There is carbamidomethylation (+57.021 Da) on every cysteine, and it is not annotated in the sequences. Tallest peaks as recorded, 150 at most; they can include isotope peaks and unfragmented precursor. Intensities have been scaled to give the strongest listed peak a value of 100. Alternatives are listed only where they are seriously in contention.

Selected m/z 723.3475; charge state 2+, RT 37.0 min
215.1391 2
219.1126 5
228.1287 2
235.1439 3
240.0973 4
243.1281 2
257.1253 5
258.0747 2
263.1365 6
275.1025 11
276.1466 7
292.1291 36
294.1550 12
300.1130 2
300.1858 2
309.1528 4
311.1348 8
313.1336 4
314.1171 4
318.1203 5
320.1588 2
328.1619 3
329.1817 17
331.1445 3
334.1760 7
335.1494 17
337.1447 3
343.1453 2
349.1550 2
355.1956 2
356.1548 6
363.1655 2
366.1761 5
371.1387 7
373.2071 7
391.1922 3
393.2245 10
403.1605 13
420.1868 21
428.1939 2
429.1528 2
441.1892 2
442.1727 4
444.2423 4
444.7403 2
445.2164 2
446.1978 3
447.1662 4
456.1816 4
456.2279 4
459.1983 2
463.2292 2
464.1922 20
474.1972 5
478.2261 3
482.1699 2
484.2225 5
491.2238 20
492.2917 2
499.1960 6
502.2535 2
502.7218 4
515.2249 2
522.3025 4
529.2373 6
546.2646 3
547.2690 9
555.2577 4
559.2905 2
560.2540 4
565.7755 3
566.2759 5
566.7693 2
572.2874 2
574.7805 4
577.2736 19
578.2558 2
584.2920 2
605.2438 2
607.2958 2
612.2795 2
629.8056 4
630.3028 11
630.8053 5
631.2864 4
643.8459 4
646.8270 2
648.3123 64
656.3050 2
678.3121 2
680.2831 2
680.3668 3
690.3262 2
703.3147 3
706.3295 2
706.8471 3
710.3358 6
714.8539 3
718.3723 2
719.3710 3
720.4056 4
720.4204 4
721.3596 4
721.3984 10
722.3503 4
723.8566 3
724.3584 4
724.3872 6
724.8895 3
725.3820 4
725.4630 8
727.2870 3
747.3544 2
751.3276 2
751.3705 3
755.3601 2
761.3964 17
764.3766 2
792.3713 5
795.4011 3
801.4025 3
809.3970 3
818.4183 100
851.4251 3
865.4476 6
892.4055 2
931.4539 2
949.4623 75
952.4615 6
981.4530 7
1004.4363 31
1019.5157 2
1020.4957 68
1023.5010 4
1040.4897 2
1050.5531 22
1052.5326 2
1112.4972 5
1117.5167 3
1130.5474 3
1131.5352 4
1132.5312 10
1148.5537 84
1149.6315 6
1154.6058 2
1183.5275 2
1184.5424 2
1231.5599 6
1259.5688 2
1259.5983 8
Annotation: b2 at 215.14, b3 at 329.18, y6-NH3^2 at 331.14, y9^2 at 502.72, y6 at 678.31, b7-NH3 at 751.37, y9 at 1004.44, y10 at 1117.52, y11 at 1231.56
Candidates, best first:
1) TINLPDNEAEAMK - 90%
Precursor mass error: -4.4 ppm
Explained intensity: 6%
Cleavages seen: 4 of 12
Neutral mass: 1444.680 Da
Stretches of unproven order: T1-I2, P5-N7, E8-K13

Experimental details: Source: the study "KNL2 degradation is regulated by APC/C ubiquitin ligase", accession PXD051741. The sample analysed here came from Arabidopsis thaliana. The protease here was trypsin. Run on maXis.